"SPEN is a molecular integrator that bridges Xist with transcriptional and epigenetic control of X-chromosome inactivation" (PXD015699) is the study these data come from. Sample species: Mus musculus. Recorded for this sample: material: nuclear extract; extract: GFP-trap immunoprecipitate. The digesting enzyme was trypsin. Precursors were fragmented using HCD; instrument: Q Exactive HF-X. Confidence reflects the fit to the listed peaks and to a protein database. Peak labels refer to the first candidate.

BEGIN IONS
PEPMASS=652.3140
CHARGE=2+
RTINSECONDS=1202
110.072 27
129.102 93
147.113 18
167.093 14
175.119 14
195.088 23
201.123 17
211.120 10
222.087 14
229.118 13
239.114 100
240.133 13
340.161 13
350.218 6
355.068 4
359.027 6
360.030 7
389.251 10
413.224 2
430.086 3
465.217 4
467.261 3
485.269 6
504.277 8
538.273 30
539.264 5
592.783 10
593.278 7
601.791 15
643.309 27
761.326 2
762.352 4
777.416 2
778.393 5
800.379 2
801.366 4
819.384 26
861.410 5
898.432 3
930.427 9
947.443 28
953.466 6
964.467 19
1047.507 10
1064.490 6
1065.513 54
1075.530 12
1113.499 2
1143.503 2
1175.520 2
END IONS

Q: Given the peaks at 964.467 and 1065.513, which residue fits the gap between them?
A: Observed 101.046, residue mass 101.048, matched to threonine (T).

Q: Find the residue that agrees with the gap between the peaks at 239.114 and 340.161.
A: Subtraction gives 101.047, which matches the residue mass of threonine (T) (101.048).

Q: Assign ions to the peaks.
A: y1 +K 147.113, y8 964.467, y9 +T 1065.513, y10++ +H 601.791, b2 +TH 239.114, b3 +T 340.161, y1-H2O 129.102, y8-NH3 947.443, y9-H2O 1047.507, y10-H2O++ 592.783, y10-NH3++ 593.278, b7-NH3 762.352, a2 211.120, p-H2O++ 643.309, imm. H 110.072

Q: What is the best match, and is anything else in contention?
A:
#1 THTGERPFQCK (near certain)

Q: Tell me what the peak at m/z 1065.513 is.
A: That's y9 at m/z 1065.513, in other words the last 9 residues (TGERPFQCK), charge 1+.